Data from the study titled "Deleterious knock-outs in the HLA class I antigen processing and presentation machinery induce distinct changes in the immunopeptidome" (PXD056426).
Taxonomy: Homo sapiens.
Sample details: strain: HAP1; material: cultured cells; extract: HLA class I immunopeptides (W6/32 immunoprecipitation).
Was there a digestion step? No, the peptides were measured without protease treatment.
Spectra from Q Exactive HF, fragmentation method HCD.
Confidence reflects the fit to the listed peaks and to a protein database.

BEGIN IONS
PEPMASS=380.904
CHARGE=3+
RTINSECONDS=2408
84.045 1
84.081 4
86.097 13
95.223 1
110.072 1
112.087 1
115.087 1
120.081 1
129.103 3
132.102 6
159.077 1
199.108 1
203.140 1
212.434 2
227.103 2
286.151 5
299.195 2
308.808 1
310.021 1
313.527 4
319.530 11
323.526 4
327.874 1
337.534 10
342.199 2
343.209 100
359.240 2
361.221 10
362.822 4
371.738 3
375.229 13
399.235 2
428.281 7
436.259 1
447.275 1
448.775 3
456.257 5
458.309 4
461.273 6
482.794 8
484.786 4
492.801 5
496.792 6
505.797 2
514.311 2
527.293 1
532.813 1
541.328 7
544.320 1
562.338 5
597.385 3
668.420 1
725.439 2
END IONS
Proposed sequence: RELGARVRAL - confident
Mods: none; Theoretical neutral mass: 1139.6887 Da; Intensity explained: 31%; Bonds covered: 9 of 9; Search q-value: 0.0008; From protein: DNA replication factor Cdt1 (CDT1, Q9H211); Protein positions: 131-140; Precursor neutral mass: 1139.690 Da; Order not fixed by the main ion series: none
Marked peaks: 84.045 -> imm. E-H2O | 86.097 -> imm. L/I | 112.087 -> imm. R-NH3 | 132.102 -> y1 | 203.140 -> y2 | 286.151 -> b2 | 299.195 -> y5-NH3++ | 342.199 -> b6++ | 359.240 -> y3 | 371.738 -> y7++ | 375.229 -> precursor-NH3+++ | 399.235 -> b3 | 428.281 -> y8++ | 456.257 -> b4 | 458.309 -> y4 | 461.273 -> b8-NH3++ | 492.801 -> y9++ | 496.792 -> b9-NH3++ | 527.293 -> b5 | 597.385 -> y5-NH3 | 668.420 -> y6-NH3 | 725.439 -> y7-NH3